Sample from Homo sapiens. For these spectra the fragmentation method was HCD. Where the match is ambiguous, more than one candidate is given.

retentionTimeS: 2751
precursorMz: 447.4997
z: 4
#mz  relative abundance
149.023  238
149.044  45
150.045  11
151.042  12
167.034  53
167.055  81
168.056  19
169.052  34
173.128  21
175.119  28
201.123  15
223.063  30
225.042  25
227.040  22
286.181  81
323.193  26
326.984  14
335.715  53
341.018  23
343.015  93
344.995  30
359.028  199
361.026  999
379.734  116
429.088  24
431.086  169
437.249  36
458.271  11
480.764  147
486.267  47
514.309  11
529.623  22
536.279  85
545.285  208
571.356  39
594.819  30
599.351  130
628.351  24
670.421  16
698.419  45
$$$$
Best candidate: SLRQ[Deamidated]LVESDINSLRR
Confidence in the match: 0.99
PTMs: deamidation on Q4
Theoretical neutral mass: 1785.9697 Da
Precursor error: -0.0 ppm
Cleavages seen: 9 of 14
From protein: Keratin, type I cuticular Ha3-II (KRT33B, Q14525)
Observed mass: 1785.970 Da
Order not shown by the fragments: S1-L2, R3-Q4, N11-R14
Explained peaks: a2+ (173.128), y1+ (175.119), b2+ (201.123), y5++ (323.193), y6++ (379.734), y7++ (437.249), a4+ (458.271), y8++ (480.764), b4+ (486.267), y4-NH3+ (514.309), y13+++ (529.623), y9-H2O++ (536.279), y9++ (545.285), a5+ (571.356), y10++ (594.819), b5+ (599.351), y5-NH3+ (628.351), a6+ (670.421), b6+ (698.419)